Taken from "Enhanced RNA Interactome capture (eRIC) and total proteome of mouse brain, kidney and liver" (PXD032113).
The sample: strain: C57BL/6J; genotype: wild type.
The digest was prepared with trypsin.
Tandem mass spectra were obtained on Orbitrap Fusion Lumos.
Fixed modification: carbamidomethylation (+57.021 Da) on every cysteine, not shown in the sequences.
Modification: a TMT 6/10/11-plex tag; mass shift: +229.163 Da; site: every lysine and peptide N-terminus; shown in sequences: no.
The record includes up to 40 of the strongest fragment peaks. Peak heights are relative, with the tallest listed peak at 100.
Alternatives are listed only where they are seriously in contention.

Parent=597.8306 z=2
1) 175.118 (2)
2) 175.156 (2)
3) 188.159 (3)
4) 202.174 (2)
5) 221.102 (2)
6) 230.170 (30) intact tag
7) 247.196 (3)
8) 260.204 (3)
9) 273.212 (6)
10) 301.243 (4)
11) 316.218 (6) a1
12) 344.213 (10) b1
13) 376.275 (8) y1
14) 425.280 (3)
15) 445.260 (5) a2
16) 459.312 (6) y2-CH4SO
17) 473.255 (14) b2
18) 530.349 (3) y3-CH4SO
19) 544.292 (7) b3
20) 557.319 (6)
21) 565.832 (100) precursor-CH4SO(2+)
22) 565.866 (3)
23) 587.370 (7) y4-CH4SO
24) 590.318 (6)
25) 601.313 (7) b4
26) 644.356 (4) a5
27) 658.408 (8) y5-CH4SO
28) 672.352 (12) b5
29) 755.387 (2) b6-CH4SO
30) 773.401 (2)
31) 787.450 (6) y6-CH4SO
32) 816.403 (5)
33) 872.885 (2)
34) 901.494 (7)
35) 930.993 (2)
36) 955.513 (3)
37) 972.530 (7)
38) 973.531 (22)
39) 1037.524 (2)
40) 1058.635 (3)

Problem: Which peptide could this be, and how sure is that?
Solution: NEAGAM(ox)K
Assignment confidence: almost certain

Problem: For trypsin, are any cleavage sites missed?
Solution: Missed sites: 0.

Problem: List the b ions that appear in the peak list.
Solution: b1, b2, b3, b4 and b5.

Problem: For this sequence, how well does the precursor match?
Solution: The theoretical m/z is 597.8313, which gives an error of -1.1 ppm.